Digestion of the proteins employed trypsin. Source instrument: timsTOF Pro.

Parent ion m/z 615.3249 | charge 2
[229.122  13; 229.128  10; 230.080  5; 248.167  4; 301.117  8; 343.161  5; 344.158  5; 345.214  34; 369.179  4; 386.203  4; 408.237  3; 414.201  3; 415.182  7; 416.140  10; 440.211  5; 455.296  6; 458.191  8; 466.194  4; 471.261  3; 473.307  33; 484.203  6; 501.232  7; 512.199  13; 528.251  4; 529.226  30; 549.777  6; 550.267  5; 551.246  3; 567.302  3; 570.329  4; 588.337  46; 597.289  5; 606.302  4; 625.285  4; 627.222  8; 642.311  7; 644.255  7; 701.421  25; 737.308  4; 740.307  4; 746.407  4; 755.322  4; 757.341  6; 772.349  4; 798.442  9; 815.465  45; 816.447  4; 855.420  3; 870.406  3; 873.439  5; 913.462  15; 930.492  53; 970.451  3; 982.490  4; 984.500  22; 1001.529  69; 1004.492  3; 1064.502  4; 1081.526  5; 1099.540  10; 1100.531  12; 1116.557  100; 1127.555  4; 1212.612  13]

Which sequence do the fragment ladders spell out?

A neutral mass of 1228.635 Da follows from the precursor at m/z 615.3249 with charge 2+.

The y series is read from the C-terminus and starts from water plus a proton (19.018):
y 345.214: +326.196 = a gap (residues unknown)
y 473.307: +128.093 = K
y 588.337: +115.030 = D
y 701.421: +113.084 = L/I
y 815.465: +114.044 = N
y 930.492: +115.027 = D
y 1001.529: +71.037 = A
y 1116.557: +115.028 = D
Delta mass, final y ion to intact peptide (MH+): 113.09 = L/I

b fragments, read from the N-terminus, starting with one proton (1.007):
b2 229.122: +228.115 = a mass that would fit D + L/I, or E + V
b 415.182: +186.060 = a mass that would fit W, or A + D, or E + G
b 529.226: +114.044 = N
b 642.311: +113.085 = L/I
b 757.341: +115.030 = D
b 982.490: +225.149 = a mass that would fit K + P
Spacing between the final b ion and MH+ minus water: 229.14 = a mass that would fit K + T

Across the two ladders, b 982.490 to the complement of y 345.214: 97.05 = P

The steps fix LDADNLDKP[229.14], where a mass stands for residues that they leave open. Leu and Ile weigh the same, so both are written L.

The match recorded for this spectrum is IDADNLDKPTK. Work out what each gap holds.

229.14 = TK (calculated 229.143)
Calculated mass 1228.630 Da; observed 1228.635 Da.

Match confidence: very strong
Peak labels:
  345.214 y3+
  473.307 y4+
  588.337 y5+
  701.421 y6+
  815.465 y7+
  408.237 y7++
  930.492 y8+
  1001.529 y9+
  1116.557 y10+
  229.122 b2+
  415.182 b4+
  529.226 b5+
  642.311 b6+
  757.341 b7+
  982.490 b9+
  455.296 y4-H2O+
  570.329 y5-H2O+
  798.442 y7-NH3+
  913.462 y8-NH3+
  984.500 y9-NH3+
  1099.540 y10-NH3+
  549.777 y10-H2O++
  550.267 y10-NH3++
  512.199 b5-NH3+
  625.285 b6-NH3+
  740.307 b7-NH3+
  501.232 a5+
  230.080 internal DN
  301.117 internal ADN
  343.161 internal DNL
  414.201 internal ADNL
  416.140 internal DADN
  458.191 internal DNLD
  471.261 internal NLDK